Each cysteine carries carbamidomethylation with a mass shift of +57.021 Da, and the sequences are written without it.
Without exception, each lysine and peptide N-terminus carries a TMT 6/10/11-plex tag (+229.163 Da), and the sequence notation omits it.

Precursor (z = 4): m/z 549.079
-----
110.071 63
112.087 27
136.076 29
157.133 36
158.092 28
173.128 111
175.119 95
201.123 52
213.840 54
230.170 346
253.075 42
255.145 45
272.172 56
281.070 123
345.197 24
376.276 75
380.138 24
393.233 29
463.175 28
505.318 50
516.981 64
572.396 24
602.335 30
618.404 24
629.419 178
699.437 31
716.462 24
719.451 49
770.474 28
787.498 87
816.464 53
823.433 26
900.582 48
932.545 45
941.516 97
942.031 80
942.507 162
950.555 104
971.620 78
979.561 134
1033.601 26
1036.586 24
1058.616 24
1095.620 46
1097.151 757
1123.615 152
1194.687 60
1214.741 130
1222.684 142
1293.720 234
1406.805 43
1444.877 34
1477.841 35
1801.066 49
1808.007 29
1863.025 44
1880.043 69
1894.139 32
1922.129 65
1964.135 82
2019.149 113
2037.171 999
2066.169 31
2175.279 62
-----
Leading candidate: YNKDGSVAIASKPR
Match confidence: very strong, 99%
PTMs: only the fixed ones
Calculated monoisotopic mass: 2192.2886 Da
Explained intensity: 51%
Bonds covered: 10 of 13
Protein: Succinyl-CoA:3-ketoacid coenzyme A transferase 1, mitochondrial (OXCT1, P55809)
Protein's organism: Homo sapiens
Observed mass: 2192.287 Da
Ion assignments: p++ = 1097.151, tag ion = 230.170, b8 = 1293.720, internal-IASK = 629.419, b6 = 1123.615, b7 = 1222.684, b4 = 979.561, y10 = 1214.741, y1 = 175.119, y5 = 787.498, y7 = 971.620, b12 = 1922.129, a7 = 1194.687, y2 = 272.172, y13 = 1801.066, y6 = 900.582, a6 = 1095.620, y2-NH3 = 255.145, b9 = 1406.805, b10 = 1477.841, a12 = 1894.139, y4-NH3 = 699.437, Y immonium = 136.076, b1 = 393.233, y5-NH3 = 770.474, y1-NH3 = 158.092, R-NH3 immonium = 112.087, y4 = 716.462, b5 = 1036.586

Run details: The sample was obtained from Homo sapiens. Experimental condition: material: esophageal biopsy; multiplexed: Barrett's esophagus, paired adjacent normal and non-Barrett's control biopsies. Cleavage enzyme: trypsin. The instrument in this experiment was Q Exactive HF-X. Processing: isotope clusters collapsed and converted to charge 1; other peaks left as measured.